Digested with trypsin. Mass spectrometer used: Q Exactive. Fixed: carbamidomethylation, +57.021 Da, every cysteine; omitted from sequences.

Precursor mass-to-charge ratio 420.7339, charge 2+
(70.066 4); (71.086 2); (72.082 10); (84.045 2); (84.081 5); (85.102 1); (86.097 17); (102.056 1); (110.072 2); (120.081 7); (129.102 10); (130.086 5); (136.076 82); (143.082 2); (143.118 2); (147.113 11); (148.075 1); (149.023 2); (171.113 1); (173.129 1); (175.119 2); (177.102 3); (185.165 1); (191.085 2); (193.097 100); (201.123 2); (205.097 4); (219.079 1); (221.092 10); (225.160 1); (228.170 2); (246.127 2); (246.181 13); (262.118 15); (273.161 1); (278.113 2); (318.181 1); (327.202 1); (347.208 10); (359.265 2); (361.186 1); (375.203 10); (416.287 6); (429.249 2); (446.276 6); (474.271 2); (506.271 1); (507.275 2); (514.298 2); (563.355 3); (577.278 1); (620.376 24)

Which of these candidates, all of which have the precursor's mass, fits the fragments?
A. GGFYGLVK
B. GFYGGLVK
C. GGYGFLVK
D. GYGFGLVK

D, i.e. GYGFGLVK.

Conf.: high
Fragment assignments:
| m/z | ion |
|---|---|
| 72.082 | imm V |
| 84.081 | imm K-NH3 |
| 86.097 | imm L/I |
| 120.081 | imm F |
| 129.102 | y1-H2O |
| 130.086 | y1-NH3 |
| 136.076 | imm Y |
| 143.118 | int GL-CO |
| 147.113 | y1 |
| 171.113 | int GL |
| 177.102 | int GF-CO |
| 193.097 | a2 |
| 205.097 | int GF |
| 221.092 | b2 |
| 228.170 | y2-H2O |
| 246.181 | y2 |
| 262.118 | int GFG |
| 278.113 | b3 |
| 318.181 | int FGL |
| 359.265 | y3 |
| 375.203 | int GFGL |
| 416.287 | y4 |
| 563.355 | y5 |
| 577.278 | b6-H2O |
| 620.376 | y6 |